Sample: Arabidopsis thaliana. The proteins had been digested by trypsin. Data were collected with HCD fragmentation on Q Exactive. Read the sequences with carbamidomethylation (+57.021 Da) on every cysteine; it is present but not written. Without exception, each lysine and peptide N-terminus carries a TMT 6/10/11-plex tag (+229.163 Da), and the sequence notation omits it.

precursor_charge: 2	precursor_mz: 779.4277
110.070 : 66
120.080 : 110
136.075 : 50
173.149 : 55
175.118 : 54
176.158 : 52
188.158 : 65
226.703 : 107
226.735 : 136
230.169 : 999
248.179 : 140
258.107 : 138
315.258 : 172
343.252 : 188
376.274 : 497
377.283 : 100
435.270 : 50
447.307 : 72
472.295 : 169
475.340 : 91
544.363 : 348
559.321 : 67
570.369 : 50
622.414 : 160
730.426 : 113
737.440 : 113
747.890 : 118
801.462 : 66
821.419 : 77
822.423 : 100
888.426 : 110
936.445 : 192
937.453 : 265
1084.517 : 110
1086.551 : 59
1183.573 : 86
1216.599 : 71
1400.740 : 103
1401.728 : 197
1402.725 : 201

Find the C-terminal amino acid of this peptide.
Lysine (K)

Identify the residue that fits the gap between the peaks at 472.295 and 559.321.
Taking the difference yields 87.026, in agreement with serine (S), residue mass 87.032.

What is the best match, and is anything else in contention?
IESFDDFVK
Estimated probability: 99%

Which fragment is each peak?
120.080: imm. F; 230.169: intact tag; 315.258: a1; 343.252: b1; 376.274: y1; 377.283: y1 13C; 472.295: b2; 475.340: y2; 559.321: b3; 622.414: y3; 737.440: y4; 821.419: b5; 936.445: b6; 1086.551: y7

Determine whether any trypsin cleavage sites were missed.
Count: 0.

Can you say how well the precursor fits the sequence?
The mass error is -5.4 ppm, as the calculated m/z is 779.4319.

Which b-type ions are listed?
b1, b2, b3, b5 and b6.

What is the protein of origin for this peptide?
Uncharacterized protein T5M16.14 (T5M16.14, Q9CAQ1), residues 4 to 12 (shared; other genes: 4).